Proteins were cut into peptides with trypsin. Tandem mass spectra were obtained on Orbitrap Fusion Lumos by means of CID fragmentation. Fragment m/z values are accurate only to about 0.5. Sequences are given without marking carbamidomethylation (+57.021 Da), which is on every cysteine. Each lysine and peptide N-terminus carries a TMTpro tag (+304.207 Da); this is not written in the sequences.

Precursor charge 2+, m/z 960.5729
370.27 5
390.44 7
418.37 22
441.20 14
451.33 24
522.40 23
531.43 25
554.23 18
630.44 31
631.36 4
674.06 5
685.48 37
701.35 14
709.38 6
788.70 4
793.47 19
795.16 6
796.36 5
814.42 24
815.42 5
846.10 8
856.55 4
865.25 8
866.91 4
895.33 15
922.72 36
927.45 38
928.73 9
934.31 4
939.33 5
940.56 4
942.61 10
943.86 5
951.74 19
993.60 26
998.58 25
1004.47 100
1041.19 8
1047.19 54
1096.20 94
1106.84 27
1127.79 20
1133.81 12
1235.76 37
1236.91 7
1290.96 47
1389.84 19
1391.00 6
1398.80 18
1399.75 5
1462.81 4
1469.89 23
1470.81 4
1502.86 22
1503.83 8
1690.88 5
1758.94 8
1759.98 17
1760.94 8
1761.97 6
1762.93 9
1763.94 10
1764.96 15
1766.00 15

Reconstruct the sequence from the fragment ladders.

Neutral mass 1919.131 Da (precursor m/z 960.5729, 2+).

The y ladder begins at 19.018 (water plus a proton) and is read from the C-terminus:
y1 451.33: +432.31 = K(+304.21)
y2 522.40: +71.07 = A
y3 685.48: +163.08 = Y
y4 814.42: +128.94 = E
y5 927.45: +113.03 = L/I
y6 998.58: +71.13 = A
y7 1127.79: +129.21 = E
y8 1290.96: +163.17 = Y
y9 1389.84: +98.88 = V
y10 1502.86: +113.02 = L/I
Whole peptide (MH+) minus the last y ion: 417.28 = L/I with the terminal +304.21

The b ladder begins at 1.007 (a proton) and is read from the N-terminus:
b1 418.37: +417.36 = L/I with the terminal +304.21
b2 531.43: +113.06 = L/I
b3 630.44: +99.01 = V
b4 793.47: +163.03 = Y
b5 922.72: +129.25 = E
b6 993.60: +70.88 = A
b7 1106.84: +113.24 = L/I
b8 1235.76: +128.92 = E
b9 1398.80: +163.04 = Y
b10 1469.89: +71.09 = A
Difference between MH+ less water and the last b ion: 432.24 = K(+304.21)

The assignment is LLVYEALEYAK, and calculation gives its mass as 1919.126 Da. The masses do not tell L from I, so that choice is not read from the ladders.

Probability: 0.99
Fragment annotation:
y_1 +K: 451.33
y_2 +A: 522.40
y_3 +Y: 685.48
y_4 +E: 814.42
y_5 +L: 927.45
y_6 +A: 998.58
y_7 +E: 1127.79
y_8 +Y: 1290.96
y_9 +V: 1389.84
y_10 +L: 1502.86
b_1 +L: 418.37
b_2 +L: 531.43
b_3 +V: 630.44
b_4 +Y: 793.47
b_5 +E: 922.72
b_6 +A: 993.60
b_7 +L: 1106.84
b_8 +E: 1235.76
b_9 +Y: 1398.80
b_10 +A: 1469.89
a_1: 390.44
prec-H2O^2: 951.74
b_3 13C: 631.36
y_4 13C: 815.42
b_8 13C: 1236.91
y_9 13C: 1391.00
b_9 13C: 1399.75
b_10 13C: 1470.81
y_10 13C: 1503.83